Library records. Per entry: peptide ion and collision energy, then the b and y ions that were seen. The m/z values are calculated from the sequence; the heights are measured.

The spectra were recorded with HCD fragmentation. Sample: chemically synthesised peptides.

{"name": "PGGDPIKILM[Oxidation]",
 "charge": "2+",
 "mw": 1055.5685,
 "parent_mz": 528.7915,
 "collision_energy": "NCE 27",
 "moz": [155.081, 166.053, 212.103, 279.137, 327.130, 365.730, 389.727, 392.221, 424.183, 446.269, 520.316, 537.267, 633.400, 665.362, 730.453, 778.446, 845.480, 891.530, 902.502, 959.523],
 "abundance": [11, 46, 7, 22, 100, 3, 8, 5, 2, 8, 10, 9, 3, 12, 81, 14, 4, 31, 10, 23],
 "label": ["b2", "y1", "b3", "y2", "b4", "y6(2+)", "b8(2+)", "y3", "b5", "b9(2+)", "y4", "b6", "y5", "b7", "y6", "b8", "y7", "b9", "y8", "y9"]}

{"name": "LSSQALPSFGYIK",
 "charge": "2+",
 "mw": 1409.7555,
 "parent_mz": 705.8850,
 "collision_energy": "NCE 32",
 "moz": [147.113, 201.123, 260.197, 406.221, 416.214, 423.260, 480.282, 487.251, 600.335, 627.350, 714.382, 811.435, 924.519, 995.556, 1123.615, 1151.573, 1210.647, 1297.679],
 "abundance": [4, 10, 5, 5, 3, 3, 8, 10, 2, 7, 6, 100, 24, 22, 2, 1, 5, 3],
 "label": ["y1", "b2", "y2", "y7(2+)", "b4", "y3", "y4", "b5", "b6", "y5", "y6", "y7", "y8", "y9", "y10", "b11", "y11", "y12"]}

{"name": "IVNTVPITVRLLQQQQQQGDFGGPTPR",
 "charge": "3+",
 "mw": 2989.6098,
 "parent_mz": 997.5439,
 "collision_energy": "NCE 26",
 "moz": [175.119, 213.160, 272.172, 327.203, 428.250, 470.272, 527.319, 580.278, 584.315, 708.337, 731.383, 772.366, 836.395, 846.410, 903.432, 1027.530, 1031.490, 1077.064, 1127.588, 1159.549, 1184.130, 1232.656, 1232.669, 1282.191, 1287.608, 1319.841, 1332.714, 1389.736, 1415.666, 1439.270, 1447.900],
 "abundance": [1, 9, 3, 6, 19, 1, 11, 1, 2, 1, 7, 1, 1, 1, 3, 1, 2, 1, 1, 2, 1, 100, 100, 4, 1, 1, 3, 7, 1, 1, 1],
 "label": ["y1", "b2", "y2", "b3", "b4", "y4", "b5", "y11(2+)", "y6", "y13(2+)", "y7", "y14(2+)", "y15(2+)", "y8", "y9", "y18(2+)", "y10", "y19(2+)", "y20(2+)", "y11", "y21(2+)", "y22(2+)", "b22(2+)", "y23(2+)", "y12", "b12", "y24(2+)", "y25(2+)", "y13", "y26(2+)", "b13"]}

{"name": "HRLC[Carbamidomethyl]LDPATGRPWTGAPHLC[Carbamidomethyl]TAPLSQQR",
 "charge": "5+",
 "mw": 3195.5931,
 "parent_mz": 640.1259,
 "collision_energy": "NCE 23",
 "moz": [175.119, 284.145, 294.167, 303.178, 340.687, 364.706, 398.200, 400.225, 426.556, 431.236, 446.727, 482.245, 518.268, 530.764, 567.282, 587.306, 597.302, 675.339, 680.366, 704.362, 711.697, 728.405, 745.380, 766.378, 768.391, 769.059, 795.393, 799.442, 801.410, 818.915, 823.739, 895.449, 900.490, 1060.520, 1173.604],
 "abundance": [2, 3, 1, 1, 5, 7, 100, 1, 2, 1, 4, 5, 3, 2, 3, 6, 5, 11, 3, 1, 2, 18, 11, 4, 3, 7, 15, 3, 49, 2, 3, 3, 4, 3, 1],
 "label": ["y1", "b4(2+)", "b2", "y2", "b5(2+)", "y6(2+)", "b6(2+)", "y7(2+)", "b11(3+)", "y3", "b7(2+)", "b8(2+)", "y4", "y9(2+)", "b4", "y10(2+)", "b16(3+)", "b18(3+)", "b5", "y12(2+)", "y19(3+)", "y6", "y20(3+)", "b20(3+)", "y14(2+)", "y21(3+)", "b6", "y7", "y22(3+)", "y15(2+)", "b22(3+)", "b16(2+)", "y8", "y9", "y10"]}

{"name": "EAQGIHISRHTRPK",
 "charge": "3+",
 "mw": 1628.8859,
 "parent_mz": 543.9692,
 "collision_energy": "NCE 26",
 "moz": [201.087, 329.146, 386.167, 441.257, 497.799, 566.328, 622.870, 651.381, 693.871, 715.410, 742.397, 750.929],
 "abundance": [10, 7, 5, 15, 12, 67, 17, 100, 5, 55, 4, 8],
 "label": ["b2", "b3", "b4", "y7(2+)", "y8(2+)", "y9(2+)", "y10(2+)", "y11(2+)", "b12(2+)", "y12(2+)", "b13(2+)", "y13(2+)"]}

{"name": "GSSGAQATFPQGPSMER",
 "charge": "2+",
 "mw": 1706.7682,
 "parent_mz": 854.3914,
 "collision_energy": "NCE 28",
 "moz": [145.061, 175.119, 289.114, 304.162, 360.151, 451.213, 488.210, 524.748, 559.247, 619.287, 660.295, 674.819, 676.308, 710.338, 782.365, 804.367, 807.363, 901.420, 1032.474, 1048.488, 1089.496, 1149.536, 1220.573, 1348.631, 1419.669],
 "abundance": [1, 3, 1, 2, 5, 2, 4, 1, 7, 7, 6, 3, 14, 1, 2, 2, 9, 100, 2, 30, 1, 30, 24, 9, 1],
 "label": ["b2", "y1", "b4", "y2", "b5", "y8(2+)", "b6", "y9(2+)", "b7", "y5", "b8", "y12(2+)", "y6", "y13(2+)", "y15(2+)", "y7", "b9", "y8", "b11", "y9", "b12", "y10", "y11", "y12", "y13"]}

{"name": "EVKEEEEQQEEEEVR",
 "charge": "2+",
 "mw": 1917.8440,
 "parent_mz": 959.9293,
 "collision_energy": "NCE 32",
 "moz": [175.119, 229.118, 274.187, 357.213, 403.230, 486.256, 532.273, 615.298, 661.315, 744.341, 790.358, 845.874, 873.384, 895.408, 918.416, 1001.442, 1046.475, 1175.517, 1258.543, 1304.560, 1387.586, 1433.603, 1516.629, 1562.645, 1690.740],
 "abundance": [24, 3, 29, 7, 18, 19, 22, 10, 26, 4, 26, 100, 5, 26, 37, 3, 45, 53, 4, 65, 4, 81, 4, 83, 18],
 "label": ["y1", "b2", "y2", "b3", "y3", "b4", "y4", "b5", "y5", "b6", "y6", "y13(2+)", "b7", "y14(2+)", "y7", "b8", "y8", "y9", "b10", "y10", "b11", "y11", "b12", "y12", "y13"]}

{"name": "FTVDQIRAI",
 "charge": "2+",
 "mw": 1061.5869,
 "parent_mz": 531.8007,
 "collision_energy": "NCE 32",
 "moz": [132.102, 203.139, 249.123, 300.695, 348.192, 359.240, 407.743, 430.735, 458.267, 463.219, 466.253, 472.324, 591.277, 600.383, 715.410, 814.478, 860.462, 915.526, 931.500],
 "abundance": [2, 2, 28, 1, 1, 14, 1, 1, 1, 2, 1, 16, 1, 38, 90, 100, 2, 32, 1],
 "label": ["y1", "y2", "b2", "y5(2+)", "b3", "y3", "y7(2+)", "b7(2+)", "y8(2+)", "b4", "b8(2+)", "y4", "b5", "y5", "y6", "y7", "b7", "y8", "b8"]}